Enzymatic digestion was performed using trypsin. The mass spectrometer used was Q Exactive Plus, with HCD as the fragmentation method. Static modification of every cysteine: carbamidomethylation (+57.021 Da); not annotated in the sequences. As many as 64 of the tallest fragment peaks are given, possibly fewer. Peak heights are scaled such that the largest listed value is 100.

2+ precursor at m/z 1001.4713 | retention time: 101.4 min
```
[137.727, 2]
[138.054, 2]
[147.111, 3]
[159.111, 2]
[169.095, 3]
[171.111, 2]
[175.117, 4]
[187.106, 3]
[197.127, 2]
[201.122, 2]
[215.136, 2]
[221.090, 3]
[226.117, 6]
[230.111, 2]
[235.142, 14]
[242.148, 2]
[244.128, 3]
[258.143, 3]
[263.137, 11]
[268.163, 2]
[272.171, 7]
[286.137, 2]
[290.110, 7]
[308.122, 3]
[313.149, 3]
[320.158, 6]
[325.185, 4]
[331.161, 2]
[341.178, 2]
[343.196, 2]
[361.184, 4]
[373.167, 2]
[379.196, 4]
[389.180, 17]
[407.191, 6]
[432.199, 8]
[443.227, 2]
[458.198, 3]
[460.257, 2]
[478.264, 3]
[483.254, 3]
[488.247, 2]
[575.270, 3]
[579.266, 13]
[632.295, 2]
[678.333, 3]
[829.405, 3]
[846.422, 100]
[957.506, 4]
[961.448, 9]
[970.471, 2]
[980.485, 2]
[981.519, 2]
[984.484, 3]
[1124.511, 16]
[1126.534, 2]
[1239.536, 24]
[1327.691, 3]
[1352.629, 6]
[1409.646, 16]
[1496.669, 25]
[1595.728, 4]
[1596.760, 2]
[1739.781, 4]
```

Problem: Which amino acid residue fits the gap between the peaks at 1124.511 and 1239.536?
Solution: Spacing 115.025 -> aspartate (D), residue mass 115.027.

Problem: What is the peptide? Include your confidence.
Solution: VYGSVSGIDYDPAVFCPR
Confidence: high, 99%

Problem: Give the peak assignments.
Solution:
846.422 y7
1496.669 y13
1239.536 y10
389.180 b4-H2O
1124.511 y9
1409.646 y12
235.142 a2
579.266 y4
263.137 b2
961.448 y8
432.199 y3
290.110 int YGS-H2O
272.171 y2
407.191 b4
226.117 int GSV-H2O
320.158 b3
1352.629 y11
175.117 y1
379.196 a4
1595.728 y14
1739.781 y16
187.106 int SV
221.090 int YG
678.333 y5
244.128 int GSV
258.143 int SGI
308.122 int YGS
169.095 int PA
373.167 int SGID
488.247 b5-H2O
268.163 int PAV
159.111 int SV-CO
331.161 int GSVS
632.295 b7-H2O
171.111 int GI
286.137 int GID

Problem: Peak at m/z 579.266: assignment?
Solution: Ion: y4. m/z: 579.266. Corresponds to the last 4 residues (FCPR), charge 1+.

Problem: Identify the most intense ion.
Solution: m/z: 846.422 | Ion: y7 | Description: the last 7 residues (PAVFCPR), charge 1+

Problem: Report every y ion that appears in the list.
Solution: y1, y2, y3, y4, y5, y7, y8, y9, y10, y11, y12, y13, y14 and y16.